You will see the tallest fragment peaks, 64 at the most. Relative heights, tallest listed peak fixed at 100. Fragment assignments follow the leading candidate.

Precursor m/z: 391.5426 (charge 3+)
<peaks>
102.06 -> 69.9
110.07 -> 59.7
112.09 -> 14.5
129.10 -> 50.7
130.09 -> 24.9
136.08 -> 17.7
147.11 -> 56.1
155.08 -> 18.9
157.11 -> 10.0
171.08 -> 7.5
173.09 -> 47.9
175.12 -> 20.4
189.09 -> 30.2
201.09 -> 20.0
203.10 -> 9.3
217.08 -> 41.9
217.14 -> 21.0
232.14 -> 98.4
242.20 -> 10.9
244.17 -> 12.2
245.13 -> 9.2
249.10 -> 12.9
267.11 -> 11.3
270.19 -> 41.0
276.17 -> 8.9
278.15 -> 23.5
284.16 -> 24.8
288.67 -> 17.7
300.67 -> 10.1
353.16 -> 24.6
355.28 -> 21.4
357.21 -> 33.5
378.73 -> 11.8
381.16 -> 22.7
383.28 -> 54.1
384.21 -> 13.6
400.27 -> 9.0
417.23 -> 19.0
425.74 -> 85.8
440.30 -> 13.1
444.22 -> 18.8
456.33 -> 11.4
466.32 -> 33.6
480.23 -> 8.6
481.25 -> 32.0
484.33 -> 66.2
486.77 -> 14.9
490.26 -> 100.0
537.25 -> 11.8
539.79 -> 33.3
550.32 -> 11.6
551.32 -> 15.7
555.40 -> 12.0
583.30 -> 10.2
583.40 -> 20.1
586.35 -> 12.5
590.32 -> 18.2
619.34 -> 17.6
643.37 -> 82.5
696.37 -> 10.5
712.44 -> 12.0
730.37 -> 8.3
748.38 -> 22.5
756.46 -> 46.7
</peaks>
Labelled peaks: 147.11 y1 +K | 244.17 y2 +P | 400.27 y3 +R | 586.35 y4 +W | 643.37 y5 +G | 756.46 y6 +L | 378.73 y6++ | 486.77 y8++ +SE | 201.09 b2 +AE | 129.10 y1-H2O | 130.09 y1-NH3 | 173.09 a2 | 102.06 immonium E | 112.09 immonium R-NH3
Proposed peptide: AESELGWRPK, 0.99
Modifications: none | Formula: C52H81N15O16 | Theoretical neutral mass: 1171.5986 Da | Intensity explained: 27% | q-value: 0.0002 | Precursor neutral mass: 1171.606 Da | Residues the ladder does not order: A1-E2, S3-E4
Probable co-eluting peptide: RLITVEHIRPDGR (4+, m/z 391.23): 175.12 y1 | 232.14 y2 | 270.19 b2 | 383.28 b3 | 484.33 b4 | 583.40 b5 | 712.44 b6

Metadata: The sample derives from Acididesulfobacillus acetoxydans. Conditions of this sample: strain: DSM 29876; material: cells; medium: anoxic basal medium with glycerol and yeast extract; time: mid-exponential phase; treatment: nitrate as electron acceptor (20 mM nitrate). The proteins had been digested by trypsin. Fragmentation was carried out by HCD, with Orbitrap Exploris 480 as the instrument.